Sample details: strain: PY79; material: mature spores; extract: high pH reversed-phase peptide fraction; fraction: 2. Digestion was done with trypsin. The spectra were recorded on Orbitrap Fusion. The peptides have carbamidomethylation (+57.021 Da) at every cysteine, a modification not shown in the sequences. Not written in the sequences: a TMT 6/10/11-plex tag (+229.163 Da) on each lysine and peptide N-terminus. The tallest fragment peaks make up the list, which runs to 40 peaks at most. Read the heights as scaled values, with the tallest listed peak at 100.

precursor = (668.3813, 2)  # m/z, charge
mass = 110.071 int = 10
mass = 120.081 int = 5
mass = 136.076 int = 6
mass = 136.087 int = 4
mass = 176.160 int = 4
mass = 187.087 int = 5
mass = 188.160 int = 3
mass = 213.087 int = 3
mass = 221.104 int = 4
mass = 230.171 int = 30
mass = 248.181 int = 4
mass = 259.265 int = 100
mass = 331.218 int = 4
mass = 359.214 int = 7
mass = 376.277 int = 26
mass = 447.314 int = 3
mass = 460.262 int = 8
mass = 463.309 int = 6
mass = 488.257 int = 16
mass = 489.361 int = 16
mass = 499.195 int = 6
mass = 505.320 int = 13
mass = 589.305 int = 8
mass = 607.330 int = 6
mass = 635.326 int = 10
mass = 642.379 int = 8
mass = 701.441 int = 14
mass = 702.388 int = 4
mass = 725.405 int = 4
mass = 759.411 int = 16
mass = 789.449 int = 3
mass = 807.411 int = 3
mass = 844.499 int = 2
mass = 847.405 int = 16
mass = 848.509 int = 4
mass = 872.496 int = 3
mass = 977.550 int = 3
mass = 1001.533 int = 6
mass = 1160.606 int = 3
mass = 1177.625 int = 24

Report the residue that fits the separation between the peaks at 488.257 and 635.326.
The spacing comes out at 147.069. That corresponds to phenylalanine (F), residue mass 147.068.

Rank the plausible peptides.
{"EEFPDLK": 0.99}

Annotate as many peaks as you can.
120.08 (imm F); 230.17 (tag ion); 331.22 (a1+); 359.21 (b1+); 376.28 (y1+); 460.26 (a2+); 488.26 (b2+); 489.36 (y2+); 607.33 (a3+); 635.33 (b3+); 701.44 (y4+); 847.41 (b5+); 848.51 (y5+); 977.55 (y6+)
Probably mixed in: TEELGIEPDFHEK (3+, m/z 668.02): 505.32 (y2+); 589.31 (b3+); 642.38 (y3+); 702.39 (b4+); 759.41 (b5+); 789.45 (y4+); 872.50 (b6+); 1001.53 (b7+)